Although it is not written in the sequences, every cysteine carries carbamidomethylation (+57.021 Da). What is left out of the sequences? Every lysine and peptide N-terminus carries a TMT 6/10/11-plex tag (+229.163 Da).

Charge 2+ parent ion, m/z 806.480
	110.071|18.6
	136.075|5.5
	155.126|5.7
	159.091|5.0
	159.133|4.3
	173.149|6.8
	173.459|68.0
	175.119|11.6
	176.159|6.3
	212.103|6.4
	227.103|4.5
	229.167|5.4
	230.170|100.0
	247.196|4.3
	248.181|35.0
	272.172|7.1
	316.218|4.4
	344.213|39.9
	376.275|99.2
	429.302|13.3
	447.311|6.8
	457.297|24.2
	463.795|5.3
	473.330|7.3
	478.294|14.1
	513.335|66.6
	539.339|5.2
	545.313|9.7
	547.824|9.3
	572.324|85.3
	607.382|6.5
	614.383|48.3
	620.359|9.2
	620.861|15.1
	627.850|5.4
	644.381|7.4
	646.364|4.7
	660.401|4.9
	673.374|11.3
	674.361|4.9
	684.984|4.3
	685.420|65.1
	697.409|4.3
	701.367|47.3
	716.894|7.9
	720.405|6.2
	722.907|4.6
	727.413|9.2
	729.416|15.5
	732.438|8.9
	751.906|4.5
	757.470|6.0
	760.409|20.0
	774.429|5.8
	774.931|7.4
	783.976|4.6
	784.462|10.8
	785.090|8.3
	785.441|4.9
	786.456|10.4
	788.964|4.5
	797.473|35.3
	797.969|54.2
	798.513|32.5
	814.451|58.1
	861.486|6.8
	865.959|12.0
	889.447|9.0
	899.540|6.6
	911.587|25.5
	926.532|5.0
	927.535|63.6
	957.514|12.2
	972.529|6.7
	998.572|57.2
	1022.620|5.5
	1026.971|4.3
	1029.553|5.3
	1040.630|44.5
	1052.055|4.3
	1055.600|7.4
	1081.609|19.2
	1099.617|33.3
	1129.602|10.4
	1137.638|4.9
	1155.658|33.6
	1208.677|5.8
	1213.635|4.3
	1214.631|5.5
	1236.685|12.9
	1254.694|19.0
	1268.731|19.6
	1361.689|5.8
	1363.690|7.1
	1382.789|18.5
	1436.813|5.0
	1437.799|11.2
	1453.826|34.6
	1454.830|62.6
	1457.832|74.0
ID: NLDELLATHK
Probability: 0.99
Not ruled out: none
Chemical formula: C66[13C]8H124N16[15N]2O21 | Intensity explained: 58% | Bonds covered: 9 of 9 | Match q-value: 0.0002 | From protein: Tektin-like protein 1 (TEKTL1, Q8IYK2) | Taxon: Homo sapiens | Neutral mass: 1610.945 Da | Order not shown by the fragments: none
Labelled peaks:
110.07,H immonium
230.17,tag ion
316.22,a1
344.21,b1
376.28,y1
429.30,a2
457.30,b2
513.34,y2
572.32,b3
614.38,y3
673.37,a4
685.42,y4
701.37,b4
786.46,a5
797.47,precursor-H2O++
797.97,precursor-NH3++
814.45,b5
899.54,a6
911.59,y6
927.54,b6
998.57,b7
1022.62,y7-H2O
1040.63,y7
1081.61,b8-H2O
1099.62,b8
1137.64,y8-H2O
1155.66,y8
1208.68,a9
1236.69,b9
1268.73,y9

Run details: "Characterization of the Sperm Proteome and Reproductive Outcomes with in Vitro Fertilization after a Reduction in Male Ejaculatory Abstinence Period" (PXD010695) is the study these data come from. The sample was taken from Homo sapiens. Experimental condition: material: sperm from semen; clinical group: normal. enzyme=trypsin. Which instrument and fragmentation? Orbitrap Fusion and HCD.